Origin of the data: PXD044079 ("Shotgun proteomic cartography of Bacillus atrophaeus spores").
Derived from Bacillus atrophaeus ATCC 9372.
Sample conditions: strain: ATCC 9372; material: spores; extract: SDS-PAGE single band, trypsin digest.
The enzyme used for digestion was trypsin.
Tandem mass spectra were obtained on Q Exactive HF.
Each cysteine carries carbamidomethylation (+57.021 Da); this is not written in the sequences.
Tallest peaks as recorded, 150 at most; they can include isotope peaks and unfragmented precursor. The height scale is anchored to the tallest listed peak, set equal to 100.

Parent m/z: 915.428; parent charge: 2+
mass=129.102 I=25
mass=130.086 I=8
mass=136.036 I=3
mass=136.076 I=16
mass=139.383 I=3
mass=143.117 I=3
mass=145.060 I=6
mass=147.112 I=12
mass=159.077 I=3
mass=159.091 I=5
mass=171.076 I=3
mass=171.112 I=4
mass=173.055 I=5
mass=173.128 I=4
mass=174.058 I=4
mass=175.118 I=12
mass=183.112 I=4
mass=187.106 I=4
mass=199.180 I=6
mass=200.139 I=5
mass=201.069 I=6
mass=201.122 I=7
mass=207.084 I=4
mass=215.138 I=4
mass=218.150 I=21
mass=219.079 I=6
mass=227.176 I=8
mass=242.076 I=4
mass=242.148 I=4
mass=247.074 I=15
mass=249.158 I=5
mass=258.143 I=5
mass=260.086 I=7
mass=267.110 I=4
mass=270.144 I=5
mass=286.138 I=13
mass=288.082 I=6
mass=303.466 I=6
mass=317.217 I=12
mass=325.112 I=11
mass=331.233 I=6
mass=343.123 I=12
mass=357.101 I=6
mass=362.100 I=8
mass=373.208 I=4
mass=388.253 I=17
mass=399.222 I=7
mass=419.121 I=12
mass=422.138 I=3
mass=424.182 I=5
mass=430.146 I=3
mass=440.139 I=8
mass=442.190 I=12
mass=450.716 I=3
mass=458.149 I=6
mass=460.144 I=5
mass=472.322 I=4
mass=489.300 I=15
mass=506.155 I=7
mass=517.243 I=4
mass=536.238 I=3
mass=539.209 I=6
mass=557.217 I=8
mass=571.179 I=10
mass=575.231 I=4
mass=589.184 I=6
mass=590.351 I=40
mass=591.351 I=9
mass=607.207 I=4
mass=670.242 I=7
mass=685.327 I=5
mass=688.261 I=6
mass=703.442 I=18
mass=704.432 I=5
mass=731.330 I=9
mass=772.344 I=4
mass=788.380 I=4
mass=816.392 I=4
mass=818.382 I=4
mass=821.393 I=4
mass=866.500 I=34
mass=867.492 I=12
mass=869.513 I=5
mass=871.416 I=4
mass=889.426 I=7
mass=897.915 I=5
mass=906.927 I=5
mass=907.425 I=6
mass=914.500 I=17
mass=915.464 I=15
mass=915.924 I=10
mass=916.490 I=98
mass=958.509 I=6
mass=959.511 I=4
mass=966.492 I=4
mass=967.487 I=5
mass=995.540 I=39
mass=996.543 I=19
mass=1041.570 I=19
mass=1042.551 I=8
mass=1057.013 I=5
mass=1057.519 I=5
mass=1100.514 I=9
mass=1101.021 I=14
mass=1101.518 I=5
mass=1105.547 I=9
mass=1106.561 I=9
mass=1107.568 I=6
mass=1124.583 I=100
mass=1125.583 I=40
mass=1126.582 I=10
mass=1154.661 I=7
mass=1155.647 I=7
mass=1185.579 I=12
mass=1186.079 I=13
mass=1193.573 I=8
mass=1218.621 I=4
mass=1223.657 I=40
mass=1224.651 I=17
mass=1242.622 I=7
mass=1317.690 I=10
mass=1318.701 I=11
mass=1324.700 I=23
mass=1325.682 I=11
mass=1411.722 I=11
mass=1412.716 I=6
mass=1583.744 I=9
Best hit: MDN[Deamidated]GSTVEEYITTAVAK
Probability correct: 99%
Also possible: none in contention
Mods: deamidation on N3 | Formula: C77H124N18O31S | Theoretical neutral mass: 1828.8401 Da | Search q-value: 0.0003 | Measured neutral mass: 1828.841 Da | Order taken from the database: M1-D2
Peak identities: 129.102 -> y1-H2O | 130.086 -> y1-NH3 | 136.076 -> Imm-Y | 143.117 -> internal AV-CO | 145.060 -> internal GS | 147.112 -> y1 | 171.112 -> internal AV | 173.055 -> internal N[Deamidated]G | 200.139 -> y2-H2O | 201.122 -> y2-NH3 | 215.138 -> internal IT | 218.150 -> y2 | 219.079 -> a2 | 242.076 -> internal N[Deamidated]GS-H2O | 242.148 -> internal AVA | 247.074 -> b2 | 260.086 -> internal N[Deamidated]GS | 288.082 -> internal DN[Deamidated]G | 317.217 -> y3 | 362.100 -> b3 | 373.208 -> internal TTAV | 388.253 -> y4 | 419.121 -> b4 | 489.300 -> y5 | 506.155 -> b5 | 589.184 -> b6-H2O | 590.351 -> y6 | 591.351 -> y6 isotope | 607.207 -> b6 | 688.261 -> b7-H2O | 703.442 -> y7 | 866.500 -> y8 | 906.927 -> p-NH3++ | 907.425 -> p-NH3++ isotope | 995.540 -> y9 | 996.543 -> y9 isotope | 1124.583 -> y10 | 1125.583 -> y10 isotope | 1126.582 -> y10 2nd isotope | 1223.657 -> y11 | 1224.651 -> y11 isotope | 1324.700 -> y12 | 1411.722 -> y13 | 1412.716 -> y13 isotope